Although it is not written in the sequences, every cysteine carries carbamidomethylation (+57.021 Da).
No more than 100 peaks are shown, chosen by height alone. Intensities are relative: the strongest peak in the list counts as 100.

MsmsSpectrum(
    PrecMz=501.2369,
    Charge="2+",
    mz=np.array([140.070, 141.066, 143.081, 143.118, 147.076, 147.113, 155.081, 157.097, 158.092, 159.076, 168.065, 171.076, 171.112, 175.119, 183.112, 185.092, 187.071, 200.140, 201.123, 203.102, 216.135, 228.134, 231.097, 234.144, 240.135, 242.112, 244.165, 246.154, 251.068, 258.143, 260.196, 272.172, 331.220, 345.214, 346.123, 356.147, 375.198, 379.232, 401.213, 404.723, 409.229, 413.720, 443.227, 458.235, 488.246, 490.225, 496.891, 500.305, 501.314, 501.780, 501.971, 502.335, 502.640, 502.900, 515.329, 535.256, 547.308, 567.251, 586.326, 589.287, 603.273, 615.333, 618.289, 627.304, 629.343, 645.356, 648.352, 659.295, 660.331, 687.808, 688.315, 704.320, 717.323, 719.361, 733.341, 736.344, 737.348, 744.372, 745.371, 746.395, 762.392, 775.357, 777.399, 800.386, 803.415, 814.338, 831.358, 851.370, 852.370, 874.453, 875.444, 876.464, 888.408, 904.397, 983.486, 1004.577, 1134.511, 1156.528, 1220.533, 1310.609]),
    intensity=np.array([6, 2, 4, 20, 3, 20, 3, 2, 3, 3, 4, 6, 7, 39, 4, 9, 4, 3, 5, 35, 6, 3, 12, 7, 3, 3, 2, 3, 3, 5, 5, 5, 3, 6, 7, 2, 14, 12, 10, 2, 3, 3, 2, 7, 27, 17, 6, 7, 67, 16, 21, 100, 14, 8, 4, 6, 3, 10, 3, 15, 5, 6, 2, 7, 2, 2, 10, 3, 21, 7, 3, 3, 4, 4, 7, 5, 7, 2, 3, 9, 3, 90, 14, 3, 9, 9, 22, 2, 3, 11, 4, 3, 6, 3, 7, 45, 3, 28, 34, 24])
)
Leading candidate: GLNNDSPER (prob. 99%)
Elemental formula: C39H64N14O17 | Mass error: +1.9 ppm | Bond coverage: 5 of 8 | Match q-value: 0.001 | Protein: SLIT-ROBO Rho GTPase-activating protein 1 (SRGAP1, Q7Z6B7) | Protein positions: 901-909 | Taxon: Homo sapiens | Order taken from the database: G1-L2, P7-E8
Peak labels: 175.12 = y_1 | 401.21 = y_3 | 488.25 = y_4 | 603.27 = y_5 | 831.36 = y_7 | 171.11 = b_2 | 158.09 = y_1-NH3 | 814.34 = y_7-NH3 | 143.12 = a_2

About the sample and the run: Sample source (organism): Homo sapiens. Recorded for this sample: material: kidney glomeruli (laser-microdissected, FFPE biopsy); clinical group: membranous nephropathy. The digest was prepared with trypsin. Spectra were acquired on Q Exactive.